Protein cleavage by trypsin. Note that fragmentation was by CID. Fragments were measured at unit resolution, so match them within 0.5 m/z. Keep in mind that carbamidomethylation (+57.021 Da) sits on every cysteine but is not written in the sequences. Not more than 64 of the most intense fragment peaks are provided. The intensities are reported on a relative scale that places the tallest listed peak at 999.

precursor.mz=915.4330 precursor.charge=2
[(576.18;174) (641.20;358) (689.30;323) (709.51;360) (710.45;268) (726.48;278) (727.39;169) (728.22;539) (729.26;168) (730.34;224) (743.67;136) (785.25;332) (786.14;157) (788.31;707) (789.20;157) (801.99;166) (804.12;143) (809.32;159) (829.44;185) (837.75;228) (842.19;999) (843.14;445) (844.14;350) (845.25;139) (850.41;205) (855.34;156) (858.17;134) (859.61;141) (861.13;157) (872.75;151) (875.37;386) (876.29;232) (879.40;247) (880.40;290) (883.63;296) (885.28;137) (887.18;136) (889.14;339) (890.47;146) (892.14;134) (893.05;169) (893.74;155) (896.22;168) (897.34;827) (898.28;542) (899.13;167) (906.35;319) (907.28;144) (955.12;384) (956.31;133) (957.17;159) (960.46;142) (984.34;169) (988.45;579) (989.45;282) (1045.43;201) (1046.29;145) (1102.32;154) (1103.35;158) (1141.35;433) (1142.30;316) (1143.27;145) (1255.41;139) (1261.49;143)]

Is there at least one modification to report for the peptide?
Affirmative: oxidation on M13 and oxidation on M15.

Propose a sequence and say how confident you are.
VIAEYIWIGGSGM[+15.9949]DM[+15.9949]R, probability 99%

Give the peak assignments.
576.18 = b5, 641.20 = y5, 689.30 = b6, 709.51 = y12^2, 728.22 = y6, 729.26 = y6+i, 785.25 = y7, 786.14 = y7+i, 809.32 = y14^2, 842.19 = y8, 843.14 = y8+i, 875.37 = b7, 876.29 = b7+i, 906.35 = precursor-18^2, 955.12 = y9, 956.31 = y9+i, 988.45 = b8, 989.45 = b8+i, 1045.43 = b9, 1046.29 = b9+i, 1141.35 = y10, 1142.30 = y10+i

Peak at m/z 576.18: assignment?
m/z 576.18: b5, the first 5 residues (VIAEY), charge 1+.

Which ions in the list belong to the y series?
y5, y6, y7, y8, y9, y10, y12 and y14.